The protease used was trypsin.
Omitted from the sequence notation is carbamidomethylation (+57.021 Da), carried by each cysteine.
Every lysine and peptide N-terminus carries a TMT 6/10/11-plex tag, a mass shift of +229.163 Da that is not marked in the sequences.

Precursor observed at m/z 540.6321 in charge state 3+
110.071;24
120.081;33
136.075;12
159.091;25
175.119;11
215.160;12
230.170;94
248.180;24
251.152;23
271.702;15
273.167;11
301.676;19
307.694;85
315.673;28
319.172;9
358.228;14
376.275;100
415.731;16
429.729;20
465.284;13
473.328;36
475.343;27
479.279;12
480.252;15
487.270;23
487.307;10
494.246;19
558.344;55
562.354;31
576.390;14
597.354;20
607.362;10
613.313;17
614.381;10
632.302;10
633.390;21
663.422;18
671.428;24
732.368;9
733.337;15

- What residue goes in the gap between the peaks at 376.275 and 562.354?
  The gap is 186.079, which matches tryptophan (W), residue mass 186.079.

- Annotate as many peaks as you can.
  376.275 → y1 +K
562.354 → y2 +W
633.390 → y3 +A
251.152 → b2^2+ +RD
315.673 → b3^2+ +E
429.729 → b5^2+ +VE
494.246 → b6^2+ +E
273.167 → y2-17^2+
613.313 → b3-17
159.091 → immonium W
230.170 → cleaved tag

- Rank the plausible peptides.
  {"RDEVEEAWK": "confident, 99%"}

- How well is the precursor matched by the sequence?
  The theoretical value, m/z 540.6313, yields a relative error of +1.5 ppm.

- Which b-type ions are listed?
  b2, b3, b5 and b6.